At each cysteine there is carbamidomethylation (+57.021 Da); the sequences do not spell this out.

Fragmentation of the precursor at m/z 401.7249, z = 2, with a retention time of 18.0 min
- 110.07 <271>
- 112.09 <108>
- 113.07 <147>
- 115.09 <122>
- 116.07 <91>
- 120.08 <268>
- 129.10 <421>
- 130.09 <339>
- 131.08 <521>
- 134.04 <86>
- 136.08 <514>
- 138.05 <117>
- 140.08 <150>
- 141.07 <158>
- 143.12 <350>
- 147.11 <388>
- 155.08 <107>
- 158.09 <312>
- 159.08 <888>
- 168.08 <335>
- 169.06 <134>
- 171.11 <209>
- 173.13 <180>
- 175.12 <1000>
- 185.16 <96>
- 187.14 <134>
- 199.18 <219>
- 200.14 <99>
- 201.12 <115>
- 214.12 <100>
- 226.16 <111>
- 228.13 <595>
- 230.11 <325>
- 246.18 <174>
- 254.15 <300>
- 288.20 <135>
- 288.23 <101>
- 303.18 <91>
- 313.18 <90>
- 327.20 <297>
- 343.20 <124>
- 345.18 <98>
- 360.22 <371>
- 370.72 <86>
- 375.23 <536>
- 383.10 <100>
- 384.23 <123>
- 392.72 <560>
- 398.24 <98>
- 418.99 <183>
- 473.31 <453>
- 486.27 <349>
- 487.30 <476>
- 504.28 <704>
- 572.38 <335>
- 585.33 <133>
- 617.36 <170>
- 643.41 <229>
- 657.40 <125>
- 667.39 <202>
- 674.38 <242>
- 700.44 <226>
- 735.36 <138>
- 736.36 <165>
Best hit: QGIESLR [likely, 70%] / ANLESLR [unlikely, 25%]
The fragments do not clearly separate these candidates.
Fragment matches, assuming the first: 175.12 = y(1), 288.20 = y(2), 375.23 = y(3), 504.28 = y(4), 617.36 = y(5), 674.38 = y(6), 486.27 = y(4)-H2O, 168.08 = b(2)-H2O, 169.06 = b(2)-NH3, 158.09 = a(2), 392.72 = precursor-H2O 2+, 112.09 = imm(R-NH3)

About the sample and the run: Peptides were generated by digestion with trypsin. Fragment spectra were generated by HCD and measured on Q Exactive.